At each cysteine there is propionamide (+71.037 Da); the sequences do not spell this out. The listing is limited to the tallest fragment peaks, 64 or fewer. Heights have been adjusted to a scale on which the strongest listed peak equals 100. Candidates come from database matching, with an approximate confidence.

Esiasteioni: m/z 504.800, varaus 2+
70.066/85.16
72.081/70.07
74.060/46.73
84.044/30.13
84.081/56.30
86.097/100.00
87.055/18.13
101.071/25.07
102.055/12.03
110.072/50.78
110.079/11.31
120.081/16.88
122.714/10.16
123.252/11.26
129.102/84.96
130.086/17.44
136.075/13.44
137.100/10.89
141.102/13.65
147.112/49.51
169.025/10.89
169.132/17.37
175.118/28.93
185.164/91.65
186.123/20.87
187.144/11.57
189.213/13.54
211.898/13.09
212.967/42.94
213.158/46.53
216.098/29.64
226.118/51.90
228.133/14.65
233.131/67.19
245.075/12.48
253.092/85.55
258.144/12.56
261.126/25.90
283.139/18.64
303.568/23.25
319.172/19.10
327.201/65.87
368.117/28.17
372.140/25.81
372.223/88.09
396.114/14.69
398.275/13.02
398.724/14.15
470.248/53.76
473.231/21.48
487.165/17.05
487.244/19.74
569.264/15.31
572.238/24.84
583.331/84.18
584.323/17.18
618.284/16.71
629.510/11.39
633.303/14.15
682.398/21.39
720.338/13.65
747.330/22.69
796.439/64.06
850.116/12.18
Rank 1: VLNVISHAR, 0.99
Formula: C44H77N15O12; Theoretical neutral mass: 1007.5876 Da; Share of listed intensity explained: 34%; Backbone bonds with an ion: 5 of 8; Observed mass: 1007.585 Da
Matched peaks:
- L/I immonium, 86.097
- a2, 185.164
- y5, 583.331
- V immonium, 72.081
- b3, 327.201
- y7, 796.439
- y4, 470.248
- H immonium, 110.072
- b2, 213.158
- y1, 175.118
- y6, 682.398
- N immonium, 87.055
- y7++, 398.724

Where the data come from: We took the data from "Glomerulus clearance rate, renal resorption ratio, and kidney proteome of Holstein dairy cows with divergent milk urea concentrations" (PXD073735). This one is from Bos taurus. The sample: strain: German Holstein; material: kidney cortex and medulla; medium: total mixed ration, 15% crude protein. Proteins were proteolysed with trypsin. Mass spectrometer: Q Exactive HF.